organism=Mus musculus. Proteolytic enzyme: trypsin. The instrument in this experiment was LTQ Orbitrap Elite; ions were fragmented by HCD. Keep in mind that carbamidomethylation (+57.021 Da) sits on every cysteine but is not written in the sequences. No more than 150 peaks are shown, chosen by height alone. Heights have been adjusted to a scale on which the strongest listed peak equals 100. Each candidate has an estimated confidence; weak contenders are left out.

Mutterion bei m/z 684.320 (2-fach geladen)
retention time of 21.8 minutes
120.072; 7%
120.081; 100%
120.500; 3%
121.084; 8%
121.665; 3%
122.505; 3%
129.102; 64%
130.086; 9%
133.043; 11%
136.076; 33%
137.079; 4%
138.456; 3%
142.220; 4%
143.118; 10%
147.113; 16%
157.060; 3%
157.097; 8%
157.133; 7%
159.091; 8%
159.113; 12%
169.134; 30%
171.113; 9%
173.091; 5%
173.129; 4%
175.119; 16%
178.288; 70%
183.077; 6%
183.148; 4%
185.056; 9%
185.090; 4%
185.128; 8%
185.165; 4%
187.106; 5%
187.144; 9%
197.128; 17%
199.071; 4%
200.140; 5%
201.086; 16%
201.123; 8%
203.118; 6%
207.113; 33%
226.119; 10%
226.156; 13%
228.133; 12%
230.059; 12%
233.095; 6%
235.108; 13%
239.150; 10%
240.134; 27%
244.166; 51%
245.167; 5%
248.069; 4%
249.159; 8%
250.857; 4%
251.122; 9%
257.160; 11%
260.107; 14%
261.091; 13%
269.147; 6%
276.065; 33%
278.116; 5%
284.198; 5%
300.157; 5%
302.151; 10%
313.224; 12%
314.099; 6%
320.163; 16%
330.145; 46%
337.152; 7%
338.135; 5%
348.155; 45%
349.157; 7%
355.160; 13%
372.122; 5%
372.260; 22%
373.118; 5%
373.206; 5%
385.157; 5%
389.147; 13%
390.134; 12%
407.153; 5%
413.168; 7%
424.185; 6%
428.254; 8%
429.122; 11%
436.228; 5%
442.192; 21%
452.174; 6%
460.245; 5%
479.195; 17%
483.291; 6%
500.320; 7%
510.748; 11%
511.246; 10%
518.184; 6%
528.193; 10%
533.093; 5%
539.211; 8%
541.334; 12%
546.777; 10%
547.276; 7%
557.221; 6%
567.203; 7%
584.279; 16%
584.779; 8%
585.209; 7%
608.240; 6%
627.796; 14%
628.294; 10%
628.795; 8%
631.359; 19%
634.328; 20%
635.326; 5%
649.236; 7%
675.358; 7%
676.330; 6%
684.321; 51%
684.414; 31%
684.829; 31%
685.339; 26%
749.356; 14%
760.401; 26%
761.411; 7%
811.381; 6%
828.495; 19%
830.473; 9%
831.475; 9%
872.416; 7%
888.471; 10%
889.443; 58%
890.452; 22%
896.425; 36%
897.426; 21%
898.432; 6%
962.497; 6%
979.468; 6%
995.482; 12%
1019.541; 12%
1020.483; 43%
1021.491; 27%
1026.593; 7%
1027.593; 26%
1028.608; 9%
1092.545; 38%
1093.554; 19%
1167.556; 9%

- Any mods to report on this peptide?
  Yes. To report: acetylation on the N-terminus.

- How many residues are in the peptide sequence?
  Residue count: 11.

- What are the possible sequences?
  [+42.0106]-ASFMEEMQKPK, confident, 99%

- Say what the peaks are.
  120.081 (F immonium), 129.102 (y1-H2O), 889.443 (y7), 244.166 (y2), 684.321 (precursor++), 330.145 (b3-H2O), 348.155 (b3), 1020.483 (y8), 1021.491 (y8 isotope), 760.401 (y6), 372.260 (y3), 890.452 (y7 isotope), 631.359 (y5), 479.195 (b4), 147.113 (y1), 584.279 (y9++), 201.086 (b2), 320.163 (a3), 627.796 (y10++), 389.147 (internal-EMQ), 226.156 (y2-H2O), 390.134 (internal-MEE), 510.748 (y8++), 511.246 (y8++ isotope), 628.294 (y10++ isotope), 1167.556 (y9), 130.086 (y1-NH3), 584.779 (y9++ isotope), 121.084 (F immonium isotope), 628.795 (y10++ 2nd isotope), 500.320 (y4), 349.157 (b3 isotope), 761.411 (y6 isotope), 872.416 (y7-NH3), 608.240 (b5), 483.291 (y4-NH3), 183.077 (b2-H2O), 372.122 (internal-MEE-H2O), 173.091 (a2), 245.167 (y2 isotope)

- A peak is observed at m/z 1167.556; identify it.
  m/z 1167.556 corresponds to y9, i.e. the last 9 residues (FMEEMQKPK), charge 1+.

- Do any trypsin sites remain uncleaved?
  There are none.